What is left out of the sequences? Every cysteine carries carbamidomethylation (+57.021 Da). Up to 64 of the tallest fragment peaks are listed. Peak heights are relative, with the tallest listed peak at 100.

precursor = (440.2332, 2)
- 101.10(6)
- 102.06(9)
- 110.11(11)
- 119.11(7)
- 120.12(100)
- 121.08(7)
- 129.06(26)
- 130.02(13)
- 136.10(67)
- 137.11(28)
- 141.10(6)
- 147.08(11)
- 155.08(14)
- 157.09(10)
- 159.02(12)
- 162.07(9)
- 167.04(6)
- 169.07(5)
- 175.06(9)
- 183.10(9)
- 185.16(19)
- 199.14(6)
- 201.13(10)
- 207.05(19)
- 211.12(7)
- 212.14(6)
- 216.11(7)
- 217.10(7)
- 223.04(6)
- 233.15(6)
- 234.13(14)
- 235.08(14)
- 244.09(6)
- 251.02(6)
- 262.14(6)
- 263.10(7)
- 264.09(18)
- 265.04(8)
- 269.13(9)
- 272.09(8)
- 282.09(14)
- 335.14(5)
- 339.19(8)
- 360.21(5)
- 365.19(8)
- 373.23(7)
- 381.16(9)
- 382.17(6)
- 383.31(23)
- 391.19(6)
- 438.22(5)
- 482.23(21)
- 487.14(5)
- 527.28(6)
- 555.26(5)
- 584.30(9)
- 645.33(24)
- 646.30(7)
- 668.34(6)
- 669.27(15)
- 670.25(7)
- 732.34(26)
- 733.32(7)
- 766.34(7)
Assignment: FSYVTPR[Label:13C(6)15N(4)] [confident, 99%]
Molecular formula: C35[13C]6H60N6[15N]4O11
Precursor mass error: -0.8 ppm
Protein: Ubiquitin carboxyl-terminal hydrolase 15 (USP15, Q9Y4E8)
Position in protein: 354-360
Organism: Homo sapiens
Stretches of unproven order: none
Assigned peaks:
- 101.10(6) ?
- 102.06(9) ?
- 110.11(11) ?
- 119.11(7) ?
- 120.12(100) ?
- 121.08(7) ?
- 129.06(26) ?
- 130.02(13) ?
- 136.10(67) immonium Y
- 137.11(28) ?
- 141.10(6) ?
- 147.08(11) ?
- 155.08(14) ?
- 157.09(10) ?
- 159.02(12) ?
- 162.07(9) ?
- 167.04(6) y1-H2O
- 169.07(5) ?
- 175.06(9) ?
- 183.10(9) ?
- 185.16(19) y1
- 199.14(6) ?
- 201.13(10) ?
- 207.05(19) a2
- 211.12(7) ?
- 212.14(6) ?
- 216.11(7) ?
- 217.10(7) ?
- 223.04(6) ?
- 233.15(6) ?
- 234.13(14) ?
- 235.08(14) b2
- 244.09(6) ?
- 251.02(6) ?
- 262.14(6) ?
- 263.10(7) ?
- 264.09(18) y2-H2O
- 265.04(8) ?
- 269.13(9) ?
- 272.09(8) ?
- 282.09(14) y2
- 335.14(5) ?
- 339.19(8) ?
- 360.21(5) ?
- 365.19(8) y3-H2O
- 373.23(7) ?
- 381.16(9) ?
- 382.17(6) ?
- 383.31(23) y3
- 391.19(6) ?
- 438.22(5) ?
- 482.23(21) y4
- 487.14(5) ?
- 527.28(6) ?
- 555.26(5) ?
- 584.30(9) ?
- 645.33(24) y5
- 646.30(7) y5 13C
- 668.34(6) ?
- 669.27(15) ?
- 670.25(7) ?
- 732.34(26) y6
- 733.32(7) y6 13C
- 766.34(7) ?

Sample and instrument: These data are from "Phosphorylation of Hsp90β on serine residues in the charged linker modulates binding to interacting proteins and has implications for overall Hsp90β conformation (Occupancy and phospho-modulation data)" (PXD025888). Sample origin: Homo sapiens. Note that the instrument was Orbitrap Fusion. MS2 resolution: low (0.5 m/z tolerance).